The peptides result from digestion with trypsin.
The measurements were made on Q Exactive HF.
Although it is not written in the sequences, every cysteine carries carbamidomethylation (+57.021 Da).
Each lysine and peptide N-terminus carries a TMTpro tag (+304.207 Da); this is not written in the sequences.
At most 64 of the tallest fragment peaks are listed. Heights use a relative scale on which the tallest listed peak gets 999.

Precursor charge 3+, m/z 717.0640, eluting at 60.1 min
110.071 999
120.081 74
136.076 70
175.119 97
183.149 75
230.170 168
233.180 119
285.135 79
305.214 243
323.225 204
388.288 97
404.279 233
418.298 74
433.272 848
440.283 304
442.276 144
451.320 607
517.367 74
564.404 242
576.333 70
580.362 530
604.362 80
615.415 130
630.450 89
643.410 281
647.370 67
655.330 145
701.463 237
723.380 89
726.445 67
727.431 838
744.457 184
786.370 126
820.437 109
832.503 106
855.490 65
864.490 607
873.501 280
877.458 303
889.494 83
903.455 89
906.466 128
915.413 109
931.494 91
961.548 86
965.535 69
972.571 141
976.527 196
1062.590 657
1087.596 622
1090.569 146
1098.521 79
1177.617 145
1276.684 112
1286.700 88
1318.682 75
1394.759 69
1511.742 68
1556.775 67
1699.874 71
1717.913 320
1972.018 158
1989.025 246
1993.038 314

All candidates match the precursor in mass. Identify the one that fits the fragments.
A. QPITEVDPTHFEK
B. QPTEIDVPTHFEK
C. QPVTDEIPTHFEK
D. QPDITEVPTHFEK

The answer is A, QPITEVDPTHFEK. Compare the matched b and y ions: 14 for A, 10 for B, 8 for C and 8 for D.

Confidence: confident, 99%
Peak annotations: 110.071 -> imm. H, 120.081 -> imm. F, 285.135 -> HF internal, 305.214 -> intact tag, 433.272 -> b1, 451.320 -> y1, 580.362 -> y2, 615.415 -> a3, 643.410 -> b3, 655.330 -> PITEVD internal, 726.445 -> b4-H2O, 727.431 -> y3, 744.457 -> b4, 855.490 -> b5-H2O, 864.490 -> y4, 873.501 -> b5, 965.535 -> y5, 972.571 -> b6, 1062.590 -> y6, 1087.596 -> b7, 1177.617 -> y7, 1276.684 -> y8, 1699.874 -> y12-NH3